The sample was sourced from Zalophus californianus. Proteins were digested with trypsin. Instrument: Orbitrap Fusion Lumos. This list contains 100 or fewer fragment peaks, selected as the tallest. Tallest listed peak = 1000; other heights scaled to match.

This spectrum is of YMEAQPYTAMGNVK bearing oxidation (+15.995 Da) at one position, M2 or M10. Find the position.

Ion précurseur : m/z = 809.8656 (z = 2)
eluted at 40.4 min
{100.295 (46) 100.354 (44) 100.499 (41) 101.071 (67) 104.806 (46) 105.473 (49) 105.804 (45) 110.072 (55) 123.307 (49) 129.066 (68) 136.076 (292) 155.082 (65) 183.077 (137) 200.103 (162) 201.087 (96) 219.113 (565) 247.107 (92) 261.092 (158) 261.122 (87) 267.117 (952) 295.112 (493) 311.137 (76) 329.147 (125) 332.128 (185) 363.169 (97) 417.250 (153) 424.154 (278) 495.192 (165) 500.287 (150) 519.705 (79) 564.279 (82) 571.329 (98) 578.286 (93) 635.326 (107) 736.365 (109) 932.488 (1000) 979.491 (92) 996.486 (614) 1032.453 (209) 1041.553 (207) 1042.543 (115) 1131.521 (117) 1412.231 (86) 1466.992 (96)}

Looking at b2 at 295.112, b3 at 424.154 and y9 at 996.486, the match is with M10, not with M2. Result: site M10, YMEAQPYTAM[+15.9949]GNVK.

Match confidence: 99%
Peaks accounted for:
imm. Q 101.071
imm. Y 136.076
internal EA-18 183.077
internal AQ 200.103
internal EA 201.087
internal ME 261.092
internal PY 261.122
a2 267.117
b2 295.112
internal EAQ-18 311.137
internal EAQ 329.147
internal MEA 332.128
y4 417.250
b3 424.154
b4 495.192
y5-64 500.287
y5 564.279
y6 635.326
y7 736.365
y9-64 932.488
y9 996.486